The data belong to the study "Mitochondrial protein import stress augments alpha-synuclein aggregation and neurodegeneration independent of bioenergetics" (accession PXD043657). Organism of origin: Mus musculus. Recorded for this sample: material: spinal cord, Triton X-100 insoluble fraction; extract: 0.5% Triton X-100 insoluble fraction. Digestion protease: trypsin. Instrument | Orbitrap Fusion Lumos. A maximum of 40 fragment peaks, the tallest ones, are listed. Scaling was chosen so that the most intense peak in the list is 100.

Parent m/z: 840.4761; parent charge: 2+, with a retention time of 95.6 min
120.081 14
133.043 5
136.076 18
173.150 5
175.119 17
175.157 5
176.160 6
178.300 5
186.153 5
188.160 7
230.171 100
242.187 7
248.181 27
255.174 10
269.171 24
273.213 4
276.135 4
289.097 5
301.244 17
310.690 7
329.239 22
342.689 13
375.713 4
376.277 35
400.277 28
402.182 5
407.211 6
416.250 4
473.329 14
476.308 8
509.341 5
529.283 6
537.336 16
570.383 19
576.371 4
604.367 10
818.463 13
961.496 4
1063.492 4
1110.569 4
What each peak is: 376.28 (y1) | 473.33 (y2) | 570.38 (y3) | 329.24 (b1) | 476.31 (b2) | 604.37 (b3) | 818.46 (b5) | 1110.57 (b7) | 301.24 (a1) | 576.37 (a3) | 120.08 (F immonium) | 136.08 (Y immonium) | 230.17 (cleaved tag)
Best candidate: (tmt)-VFQVDYEPPK(tmt)
How sure: 99%
Elemental formula: C74[13C]8H124N14[15N]2O21; Monoisotopic mass: 1678.9336 Da; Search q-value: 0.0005; From protein: Double zinc ribbon and ankyrin repeat-containing protein 1 (Dzank1, Q8C008); Species: Mus musculus